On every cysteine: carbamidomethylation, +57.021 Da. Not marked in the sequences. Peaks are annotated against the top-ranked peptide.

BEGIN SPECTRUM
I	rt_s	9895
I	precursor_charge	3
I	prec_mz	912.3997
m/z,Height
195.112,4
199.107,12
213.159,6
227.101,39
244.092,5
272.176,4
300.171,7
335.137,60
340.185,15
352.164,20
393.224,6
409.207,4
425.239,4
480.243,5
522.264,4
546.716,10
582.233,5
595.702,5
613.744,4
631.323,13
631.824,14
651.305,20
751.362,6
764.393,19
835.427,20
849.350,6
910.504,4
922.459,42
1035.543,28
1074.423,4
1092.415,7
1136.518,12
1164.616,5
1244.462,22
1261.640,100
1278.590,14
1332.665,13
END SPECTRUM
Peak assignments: 1261.640: y11 | 922.459: y8 | 227.101: int(PE) | 1035.543: y9 | 835.427: y7 | 651.305: y5 | 764.393: y6 | 340.185: int(PEL) | 631.824: y11^2 isotope | 631.323: y11^2 | 1332.665: y12 | 199.107: int(PE-CO) | 1092.415: b11-H3PO4 | 393.224: y3 | 244.092: int(GEG) | 409.207: y7-H2O^2 | 522.264: y4 | 425.239: b4-H3PO4
Best hit: LS[+79.9663]LES[+79.9663]EGAGEGAAAAPELSALEEAFR, highly likely
Mods: phosphorylation on S2 and phosphorylation on S5 | Theoretical neutral mass: 2734.1776 Da | Share of listed intensity explained: 64% | Observed mass: 2734.177 Da

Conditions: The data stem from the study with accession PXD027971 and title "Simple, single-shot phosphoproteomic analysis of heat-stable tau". Species in the dataset: Macaca mulatta and Rattus norvegicus. Sample conditions: material: dorsolateral prefrontal cortex; time: 28.6 years of age; age group: aged; extract: heat-stable fraction, TiO2 phosphopeptide enrichment. The digest was prepared with trypsin. Spectrometer: Q Exactive.